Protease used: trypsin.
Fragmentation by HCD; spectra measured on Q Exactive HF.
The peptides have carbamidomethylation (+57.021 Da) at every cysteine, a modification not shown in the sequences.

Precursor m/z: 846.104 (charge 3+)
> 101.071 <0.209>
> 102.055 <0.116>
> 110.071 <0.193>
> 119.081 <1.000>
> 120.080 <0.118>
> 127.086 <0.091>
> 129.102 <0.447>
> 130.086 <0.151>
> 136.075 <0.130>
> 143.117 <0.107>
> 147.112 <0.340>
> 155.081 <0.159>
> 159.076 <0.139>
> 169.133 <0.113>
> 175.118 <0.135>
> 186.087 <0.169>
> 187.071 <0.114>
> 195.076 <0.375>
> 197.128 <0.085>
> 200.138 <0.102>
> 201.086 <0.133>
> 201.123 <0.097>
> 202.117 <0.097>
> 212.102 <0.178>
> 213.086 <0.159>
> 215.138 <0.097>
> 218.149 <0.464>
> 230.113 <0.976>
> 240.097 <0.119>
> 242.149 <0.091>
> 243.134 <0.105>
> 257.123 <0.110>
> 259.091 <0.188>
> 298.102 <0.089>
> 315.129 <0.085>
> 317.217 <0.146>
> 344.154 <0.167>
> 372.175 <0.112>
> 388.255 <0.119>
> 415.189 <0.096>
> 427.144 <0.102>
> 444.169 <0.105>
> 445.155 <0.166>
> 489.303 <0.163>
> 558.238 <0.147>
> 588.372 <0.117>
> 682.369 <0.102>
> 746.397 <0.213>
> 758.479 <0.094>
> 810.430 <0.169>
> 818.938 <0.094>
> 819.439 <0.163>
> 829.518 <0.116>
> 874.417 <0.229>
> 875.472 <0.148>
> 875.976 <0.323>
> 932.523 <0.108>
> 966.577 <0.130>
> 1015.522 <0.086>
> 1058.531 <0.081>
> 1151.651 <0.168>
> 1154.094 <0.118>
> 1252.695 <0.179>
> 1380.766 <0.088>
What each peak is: 147.11 y1; 218.15 y2; 317.22 y3; 388.26 y4; 489.30 y5; 588.37 y6; 758.48 y8; 829.52 y9; 966.58 y10; 1151.65 y13; 1252.70 y14; 1380.77 y15; 819.44 y17(2+); 875.98 y18(2+); 932.52 y19(2+); 1154.09 y23(2+); 230.11 b2; 344.15 b3; 415.19 b4; 129.10 y1-H2O; 130.09 y1-NH3; 200.14 y2-H2O; 201.12 y2-NH3; 682.37 y15-NH3(2+); 746.40 y16-NH3(2+); 810.43 y17-H2O(2+); 212.10 b2-H2O; 213.09 b2-NH3; 202.12 a2; 159.08 int. TG; 186.09 int. NA; 201.09 int. AE; 215.14 int. EI-CO; 242.15 int. AAV; 243.13 int. EI; 257.12 int. QQ; 259.09 int. EE; 315.13 int. NAE; 372.18 int. EEI; 444.17 int. NAEE; 101.07 imm Q; 102.06 imm E; 110.07 imm H
Matches:
1) TQNAEEIIQ(+0.98)QQTGGAHAAVVTAVAK [possible]
2) TQNAEEIIQQ(+0.98)QTGGAHAAVVTAVAK [unlikely]
3) TQNAEEIIQQQ(+0.98)TGGAHAAVVTAVAK [unlikely]
Precursor neutral mass: 2535.290 Da